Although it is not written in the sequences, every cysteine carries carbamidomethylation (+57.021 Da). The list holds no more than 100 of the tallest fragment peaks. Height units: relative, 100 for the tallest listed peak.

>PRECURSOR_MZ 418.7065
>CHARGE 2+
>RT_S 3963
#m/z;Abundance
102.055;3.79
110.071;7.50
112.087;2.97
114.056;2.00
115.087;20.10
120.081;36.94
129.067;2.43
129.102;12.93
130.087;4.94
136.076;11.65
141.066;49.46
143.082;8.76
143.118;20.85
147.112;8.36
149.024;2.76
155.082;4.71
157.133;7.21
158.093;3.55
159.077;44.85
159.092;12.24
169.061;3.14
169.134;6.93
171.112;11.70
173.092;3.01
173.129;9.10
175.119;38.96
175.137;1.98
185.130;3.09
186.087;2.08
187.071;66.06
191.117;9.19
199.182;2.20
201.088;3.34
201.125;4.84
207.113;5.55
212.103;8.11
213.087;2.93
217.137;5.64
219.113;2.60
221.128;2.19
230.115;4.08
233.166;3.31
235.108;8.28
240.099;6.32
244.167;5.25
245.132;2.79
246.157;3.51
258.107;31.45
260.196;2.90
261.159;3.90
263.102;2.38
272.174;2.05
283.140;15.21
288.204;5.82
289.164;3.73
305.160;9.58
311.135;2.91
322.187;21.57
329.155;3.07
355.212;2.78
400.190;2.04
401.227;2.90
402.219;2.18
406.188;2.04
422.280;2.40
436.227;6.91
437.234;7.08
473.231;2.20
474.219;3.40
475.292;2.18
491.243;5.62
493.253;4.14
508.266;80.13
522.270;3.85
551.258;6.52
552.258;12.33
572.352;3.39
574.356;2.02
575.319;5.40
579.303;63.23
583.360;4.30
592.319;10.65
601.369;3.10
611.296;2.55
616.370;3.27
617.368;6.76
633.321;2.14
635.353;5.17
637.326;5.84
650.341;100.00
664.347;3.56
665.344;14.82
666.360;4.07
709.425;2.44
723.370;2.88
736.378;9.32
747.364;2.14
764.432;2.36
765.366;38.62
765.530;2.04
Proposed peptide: ADAAWFR (confidence 0.99)
Monoisotopic mass: 835.3977 Da | Bond coverage: 6 of 6 | Precursor neutral mass: 835.398 Da | Order taken from the database: none
Interpreted peaks:
mz,ion
650.34,y5
508.27,y3
187.07,b2
579.30,y4
159.08,a2
175.12,y1
765.37,y6
120.08,imm F
258.11,b3
322.19,y2
115.09,AA-CO internal
159.09,imm W
305.16,y2-NH3
143.08,AA internal
240.10,b3-H2O
491.24,y3-NH3
230.12,a3
158.09,y1-NH3
169.06,b2-H2O
112.09,imm R-NH3
311.14,b4-H2O

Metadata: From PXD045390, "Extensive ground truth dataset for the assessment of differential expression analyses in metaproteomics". The protease used was trypsin. The peptide ions were fragmented by HCD; the mass spectrometer was Orbitrap Exploris 480.